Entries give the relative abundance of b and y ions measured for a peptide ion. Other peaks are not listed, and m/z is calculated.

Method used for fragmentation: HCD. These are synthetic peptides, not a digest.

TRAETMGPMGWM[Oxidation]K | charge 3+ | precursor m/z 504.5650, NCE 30
147.113[348] "y1", 280.145[33] "b5++", 294.148[143] "y2", 329.193[22] "b3", 383.175[684] "y6++", 411.685[170] "y7++", 422.703[29] "b8++", 458.236[198] "b4",
480.228[90] "y3", 537.249[623] "y4", 559.283[711] "b5", 668.289[397] "y5", 690.324[337] "b6", 747.345[1000] "b7", 765.342[283] "y6", 822.364[334] "y7"

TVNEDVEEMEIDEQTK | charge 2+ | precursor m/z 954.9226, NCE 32
147.113[71] "y1", 201.123[708] "b2", 248.160[411] "y2", 315.166[352] "b3", 376.219[295] "y3", 505.262[694] "y4", 559.236[267] "b5", 620.289[887] "y5",
733.373[539] "y6", 862.415[604] "y7", 993.456[587] "y8", 1122.498[643] "y9", 1251.541[1000] "y10", 1350.609[268] "y11", 1465.636[320] "y12"

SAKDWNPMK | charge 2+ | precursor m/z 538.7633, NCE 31
147.113[741] "y1", 159.076[169] "b2", 278.153[106] "y2", 351.664[174] "b6++", 375.206[711] "y3", 400.190[62] "b7++", 402.198[244] "b4", 459.729[754] "y7++",
489.249[154] "y4", 495.247[150] "y8++", 588.278[38] "b5", 675.328[371] "y5", 702.321[528] "b6", 790.355[1000] "y6", 799.373[49] "b7", 918.450[464] "y7",
930.414[131] "b8"

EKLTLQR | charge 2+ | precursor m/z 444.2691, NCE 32
175.119[226] "y1", 258.145[80] "b2", 303.178[144] "y2", 371.229[121] "b3", 379.748[79] "y6++", 416.262[232] "y3", 517.309[856] "y4", 630.393[1000] "y5"

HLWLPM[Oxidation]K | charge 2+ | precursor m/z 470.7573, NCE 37
147.113[289] "y1", 251.150[846] "b2", 294.148[186] "y2", 391.201[1000] "y3", 437.230[399] "b3", 504.285[87] "y4", 550.314[564] "b4", 690.364[16] "y5",
803.448[12] "y6"

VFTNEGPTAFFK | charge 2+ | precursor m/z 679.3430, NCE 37
147.113[389] "y1", 247.144[667] "b2", 294.181[557] "y2", 348.192[110] "b3", 355.697[45] "y6++", 441.250[560] "y3", 462.235[16] "b4", 512.287[364] "y4",
613.334[82] "y5", 710.387[513] "y6", 767.409[1000] "y7", 896.451[335] "y8", 1010.494[256] "y9", 1111.542[412] "y10", 1258.610[29] "y11"

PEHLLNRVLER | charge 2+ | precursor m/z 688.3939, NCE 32
175.119[881] "y1", 227.103[46] "b2", 304.162[47] "y2", 364.162[188] "b3", 477.246[133] "b4", 480.275[41] "b8++", 516.314[58] "y4", 536.817[52] "b9++",
575.346[1000] "y9++", 601.338[53] "b10++", 639.867[62] "y10++", 860.474[42] "b7", 1201.669[343] "b10"

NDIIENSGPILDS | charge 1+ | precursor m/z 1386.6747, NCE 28
230.077[198] "b2", 334.161[72] "y3", 343.161[1000] "b3", 456.245[480] "b4", 544.298[806] "y5", 585.288[334] "b5", 601.319[521] "y6", 688.351[289] "y7",
699.331[171] "b6", 786.363[519] "b7", 802.394[328] "y8", 843.384[145] "b8", 931.437[170] "y9", 940.437[73] "b9", 1044.521[96] "y10", 1053.521[251] "b10",
1166.605[152] "b11", 1281.632[68] "b12"

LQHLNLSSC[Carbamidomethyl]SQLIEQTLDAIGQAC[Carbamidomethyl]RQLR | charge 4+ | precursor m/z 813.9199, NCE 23
175.119[10] "y1", 242.150[25] "b2", 360.214[5] "b6++", 379.209[23] "b3", 403.730[11] "b7++", 447.246[17] "b8++", 492.293[22] "b4", 494.759[44] "y8++",
527.261[35] "b9++", 543.955[8] "y14+++", 551.301[19] "y9++", 570.777[51] "b10++", 586.819[79] "y10++", 586.969[16] "y15+++", 606.336[43] "b5", 624.663[34] "y16+++",
634.806[278] "b11++", 644.333[120] "y11++", 662.358[18] "y17+++", 691.348[355] "b12++", 700.875[160] "y12++", 705.044[7] "y18+++", 719.420[90] "b6", 734.055[16] "y19+++",
747.890[93] "b13++", 751.399[282] "y13++", 787.398[35] "y20+++", 806.452[48] "b7", 812.412[42] "b14++", 815.428[380] "y14++", 845.420[17] "y22+++", 876.441[22] "b15++",
879.949[1000] "y15++", 893.484[33] "b8", 926.965[26] "b16++", 936.491[866] "y16++", 993.033[334] "y17++", 1004.510[11] "y26+++", 1041.020[7] "b18++", 1053.515[32] "b9",
1057.063[76] "y18++", 1100.579[77] "y19++", 1101.595[47] "y9", 1140.547[28] "b10", 1180.594[17] "y20++", 1224.110[20] "y21++", 1225.621[7] "b22++", 1267.626[9] "y22++",
1268.605[61] "b11", 1381.689[44] "b12", 1494.773[11] "b13"

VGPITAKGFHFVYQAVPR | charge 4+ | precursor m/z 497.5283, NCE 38
136.589[27] "y2++", 157.097[205] "b2", 175.119[425] "y1", 186.124[25] "y3++", 254.150[73] "b3", 272.172[1000] "y2", 367.234[38] "b4", 371.240[284] "y3",
442.277[901] "y4", 468.282[20] "b5", 504.785[164] "b10++", 558.801[73] "y9++", 570.336[398] "y5", 578.319[203] "b11++", 627.853[78] "b12++", 632.335[35] "y10++",
660.846[69] "y11++", 709.385[33] "b13++", 724.893[136] "y12++", 733.399[801] "y6", 760.412[134] "y13++", 810.936[254] "y14++", 832.468[398] "y7", 867.478[59] "y15++",
871.504[26] "b9", 979.536[259] "y8", 1008.562[41] "b10", 1116.595[114] "y9", 1155.631[24] "b11", 1263.663[20] "y10", 1320.685[67] "y11"

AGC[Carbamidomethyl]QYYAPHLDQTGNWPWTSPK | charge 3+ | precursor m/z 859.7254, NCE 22
129.066[41] "b2", 147.113[59] "y1", 244.166[86] "y2", 289.096[535] "b3", 331.198[64] "y3", 417.155[218] "b4", 580.218[356] "b5", 715.377[249] "y6",
743.282[185] "b6", 753.328[52] "b13++", 765.373[44] "y13++", 814.319[175] "b7", 833.902[65] "y14++", 838.860[109] "b15++", 882.429[896] "y15++", 901.457[112] "y7",
917.947[746] "y16++", 931.899[126] "b16++", 999.479[1000] "y17++", 1015.500[69] "y8", 1072.521[167] "y9", 1081.010[705] "y18++", 1145.040[489] "y19++", 1173.569[85] "y10",
1225.055[39] "y20++"

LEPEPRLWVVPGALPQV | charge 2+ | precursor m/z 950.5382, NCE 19
243.134[19] "b2", 246.145[13] "y2", 343.198[1000] "y3", 456.282[86] "y4", 469.229[13] "b4", 681.393[531] "y7", 716.427[24] "y13++", 722.901[46] "b13++",
779.443[96] "b14++", 780.461[72] "y8", 827.969[42] "b15++", 829.475[438] "y15++", 835.467[12] "b7", 879.530[12] "y9", 891.999[55] "b16++", 1021.547[19] "b8",
1120.615[73] "b9", 1219.683[459] "b10", 1316.736[30] "b11", 1373.758[12] "b12", 1431.847[26] "y13", 1444.795[70] "b13", 1557.879[665] "b14", 1657.942[22] "y15"